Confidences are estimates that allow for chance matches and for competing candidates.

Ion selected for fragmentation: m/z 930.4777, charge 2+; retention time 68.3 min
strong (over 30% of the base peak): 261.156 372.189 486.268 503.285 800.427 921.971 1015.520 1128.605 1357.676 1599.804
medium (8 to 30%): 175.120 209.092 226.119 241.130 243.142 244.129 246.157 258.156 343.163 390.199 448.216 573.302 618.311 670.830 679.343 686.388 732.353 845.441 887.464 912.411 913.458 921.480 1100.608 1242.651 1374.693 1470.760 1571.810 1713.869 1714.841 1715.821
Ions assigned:
261.156: y2
390.199: y3
503.285: y4
618.311: y5
732.353: y6
845.441: y7
1374.693: y12
258.156: b2
486.268: b4
573.302: b5
686.388: b6
800.427: b7
887.464: b8
1015.520: b9
1128.605: b10
1242.651: b11
1357.676: b12
679.343: b12++
1470.760: b13
1599.804: b14
244.129: y2-NH3
372.189: y3-H2O
241.130: b2-NH3
670.830: b12-NH3++
1100.608: a10
1571.810: a14
921.480: p-H2O++
921.971: p-NH3++
343.163: internal-LND
Rank 1: TRIDSLNSQLNDLENK
Probability correct: 99%
PTMs: none | Formula: C76H130N24O30 | Theoretical neutral mass: 1858.9385 Da | Intensity explained: 84% | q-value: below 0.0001 | Protein: Lamin Dm0 (101743323, A0A8R1WPW6) | Protein positions: 326-341 | Protein's organism: Bombyx mori | Order not fixed by the main ion series: T1-R2, I3-D4, N15-K16

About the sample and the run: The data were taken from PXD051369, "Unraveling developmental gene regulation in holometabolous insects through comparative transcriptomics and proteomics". Sample: Bombyx mori. Sample conditions: material: whole animal; time: pupa, day 3 post-pupation; stage: pupa. The sample was digested using trypsin. Peptides were fragmented with HCD and the spectra were recorded on Orbitrap Exploris 480.